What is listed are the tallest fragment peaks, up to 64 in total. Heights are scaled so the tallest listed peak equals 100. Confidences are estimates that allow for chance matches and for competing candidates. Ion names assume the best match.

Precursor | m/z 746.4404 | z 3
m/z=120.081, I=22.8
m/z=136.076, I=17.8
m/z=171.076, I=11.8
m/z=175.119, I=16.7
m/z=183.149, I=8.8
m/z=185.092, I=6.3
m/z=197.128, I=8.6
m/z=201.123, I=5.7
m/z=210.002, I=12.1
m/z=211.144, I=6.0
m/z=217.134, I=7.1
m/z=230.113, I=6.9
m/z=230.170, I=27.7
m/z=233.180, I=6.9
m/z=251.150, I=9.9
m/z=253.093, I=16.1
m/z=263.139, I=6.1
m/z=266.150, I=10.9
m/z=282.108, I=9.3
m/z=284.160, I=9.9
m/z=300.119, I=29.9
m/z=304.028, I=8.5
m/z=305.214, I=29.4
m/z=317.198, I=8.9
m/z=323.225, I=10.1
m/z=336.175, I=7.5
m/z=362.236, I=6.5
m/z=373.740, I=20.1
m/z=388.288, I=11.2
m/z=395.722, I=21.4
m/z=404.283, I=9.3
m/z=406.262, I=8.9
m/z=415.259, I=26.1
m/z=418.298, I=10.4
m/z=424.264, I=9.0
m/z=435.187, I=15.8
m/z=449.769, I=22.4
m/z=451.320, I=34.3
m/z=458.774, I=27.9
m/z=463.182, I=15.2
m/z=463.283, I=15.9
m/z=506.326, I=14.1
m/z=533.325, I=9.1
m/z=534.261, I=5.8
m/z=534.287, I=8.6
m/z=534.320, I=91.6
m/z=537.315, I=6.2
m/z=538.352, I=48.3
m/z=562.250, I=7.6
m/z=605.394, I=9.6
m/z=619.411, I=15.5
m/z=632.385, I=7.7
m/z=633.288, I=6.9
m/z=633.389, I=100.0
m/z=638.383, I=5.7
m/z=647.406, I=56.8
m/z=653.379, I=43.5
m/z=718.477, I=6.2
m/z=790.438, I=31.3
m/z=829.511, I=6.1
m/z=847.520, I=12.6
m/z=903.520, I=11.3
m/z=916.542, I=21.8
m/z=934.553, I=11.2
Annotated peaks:
mz,ion
451.320,y1
538.352,y2
653.379,y3
790.438,y4
395.722,y4^2
903.520,y5
362.236,b1
463.283,b2
534.320,b3
633.389,b4
847.520,b6
934.553,b7
829.511,b6-18
916.542,b7-18
506.326,a3
605.394,a4
201.123,internal SL
251.150,internal LH
253.093,internal HD
305.214,cleaved tag
Assignment: (+304.21)-GTAVLTSLTSVLHDSK(+304.21)
Match probability: 99%
Next best: nothing close
Theoretical neutral mass: 2236.2924 Da
Explained intensity: 49%
Bonds covered: 11 of 15
Organism: Rattus norvegicus
Measured neutral mass: 2236.299 Da
Stretches of unproven order: L5-T6, L8-V11

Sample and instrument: The specimen is from Rattus norvegicus. Sample conditions: strain: Wistar (RjHan:WI), male; material: liver; fraction: 1. Proteins were proteolysed with trypsin. Instrument: Q Exactive HF (fragmentation by HCD).